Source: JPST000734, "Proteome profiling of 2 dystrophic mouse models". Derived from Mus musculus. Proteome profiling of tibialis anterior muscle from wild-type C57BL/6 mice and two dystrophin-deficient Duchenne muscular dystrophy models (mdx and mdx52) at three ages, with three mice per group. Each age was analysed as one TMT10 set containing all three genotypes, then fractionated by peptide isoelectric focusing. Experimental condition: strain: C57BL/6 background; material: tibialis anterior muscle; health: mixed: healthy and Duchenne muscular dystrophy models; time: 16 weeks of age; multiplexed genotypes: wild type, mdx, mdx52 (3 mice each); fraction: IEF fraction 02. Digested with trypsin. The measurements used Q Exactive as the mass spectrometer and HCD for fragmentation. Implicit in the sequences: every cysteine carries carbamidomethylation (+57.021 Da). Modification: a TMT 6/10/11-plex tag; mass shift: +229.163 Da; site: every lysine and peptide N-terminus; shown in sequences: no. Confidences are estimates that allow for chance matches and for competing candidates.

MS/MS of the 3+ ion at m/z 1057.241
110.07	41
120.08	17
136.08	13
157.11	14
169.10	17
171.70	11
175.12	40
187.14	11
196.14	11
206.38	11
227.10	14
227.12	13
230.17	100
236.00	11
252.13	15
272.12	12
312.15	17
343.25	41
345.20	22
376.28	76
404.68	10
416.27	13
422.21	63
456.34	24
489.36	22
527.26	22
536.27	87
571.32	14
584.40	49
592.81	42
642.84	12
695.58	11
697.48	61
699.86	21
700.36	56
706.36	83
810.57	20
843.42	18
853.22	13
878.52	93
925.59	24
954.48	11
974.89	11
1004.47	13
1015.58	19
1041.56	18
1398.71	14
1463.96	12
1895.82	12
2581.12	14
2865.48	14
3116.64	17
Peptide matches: {"DFVDHIDLVDPVDGVVLVDPEYLK": 0.90}
Mods: only the fixed ones
Molecular formula: C141[13C]8H231N29[15N]2O44
Monoisotopic mass: 3168.7000 Da
Explained intensity: 55%
Backbone bonds with an ion: 9 of 23
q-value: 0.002
Protein match: Beta-arrestin-1 (Arrb1, Q8BWG8)
Precursor neutral mass: 3168.701 Da
Order not fixed by the main ion series: F2-D4, I6-D7, V9-D10, P11-D19, P20-Y22
Annotation:
110.07	H immonium
120.08	F immonium
136.08	Y immonium
227.10	internal PE
230.17	intact tag
272.12	internal VDG
312.15	internal VDP
345.20	b1
376.28	y1
422.21	b5(2+)
489.36	y2
527.26	b7-H2O(2+)
536.27	b7(2+)
592.81	b8(2+)
699.86	b10(2+)
706.36	b4
843.42	b5
878.52	y5
1398.71	b10